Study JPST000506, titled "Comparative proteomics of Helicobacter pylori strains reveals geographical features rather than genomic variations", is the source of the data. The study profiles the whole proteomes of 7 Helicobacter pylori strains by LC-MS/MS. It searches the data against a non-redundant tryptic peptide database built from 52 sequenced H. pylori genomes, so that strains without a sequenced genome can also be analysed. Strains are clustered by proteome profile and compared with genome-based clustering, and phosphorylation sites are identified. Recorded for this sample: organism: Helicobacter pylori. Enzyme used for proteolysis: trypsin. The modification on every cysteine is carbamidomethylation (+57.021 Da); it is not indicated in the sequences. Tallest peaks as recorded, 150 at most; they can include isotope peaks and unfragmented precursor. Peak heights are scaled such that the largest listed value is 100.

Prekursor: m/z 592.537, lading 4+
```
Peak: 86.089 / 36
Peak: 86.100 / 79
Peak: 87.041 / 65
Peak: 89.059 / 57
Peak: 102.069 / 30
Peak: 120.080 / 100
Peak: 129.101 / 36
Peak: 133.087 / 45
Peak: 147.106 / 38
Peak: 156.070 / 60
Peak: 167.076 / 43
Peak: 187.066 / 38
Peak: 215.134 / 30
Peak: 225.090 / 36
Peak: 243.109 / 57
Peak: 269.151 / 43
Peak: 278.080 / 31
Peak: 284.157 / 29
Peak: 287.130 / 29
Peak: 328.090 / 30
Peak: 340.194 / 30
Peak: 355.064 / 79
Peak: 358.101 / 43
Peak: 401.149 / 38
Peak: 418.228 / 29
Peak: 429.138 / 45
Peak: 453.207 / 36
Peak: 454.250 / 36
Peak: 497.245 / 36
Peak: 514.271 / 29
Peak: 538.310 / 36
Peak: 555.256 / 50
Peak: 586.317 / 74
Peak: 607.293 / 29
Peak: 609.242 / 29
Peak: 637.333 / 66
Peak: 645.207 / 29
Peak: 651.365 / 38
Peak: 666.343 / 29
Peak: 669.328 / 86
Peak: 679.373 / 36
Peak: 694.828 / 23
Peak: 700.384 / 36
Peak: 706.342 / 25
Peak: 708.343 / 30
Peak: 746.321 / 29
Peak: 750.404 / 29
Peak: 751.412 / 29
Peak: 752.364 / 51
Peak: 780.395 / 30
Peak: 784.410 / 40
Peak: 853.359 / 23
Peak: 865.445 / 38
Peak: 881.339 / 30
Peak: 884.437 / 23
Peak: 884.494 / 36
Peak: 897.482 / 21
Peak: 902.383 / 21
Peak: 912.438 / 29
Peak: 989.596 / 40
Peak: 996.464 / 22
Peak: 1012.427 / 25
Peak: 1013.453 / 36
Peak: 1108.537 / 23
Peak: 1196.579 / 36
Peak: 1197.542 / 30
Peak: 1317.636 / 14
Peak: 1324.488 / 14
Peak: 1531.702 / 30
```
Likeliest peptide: EMDALDSHLLAFLNQNTNAIH
Assignment confidence: 0.90
Modified residues: none
Monoisotopic mass: 2366.1325 Da
Order not shown by the fragments: E1-L9, L10-A11, F12-Q15, N16-T17, A19-H21
Peak labels: imm(F) = 120.080, y3 = 340.194, b3-H2O = 358.101, b4-H2O = 429.138, y4 = 454.250, y6 = 669.328, b8-H2O = 881.339, b9 = 1012.427, b11 = 1196.579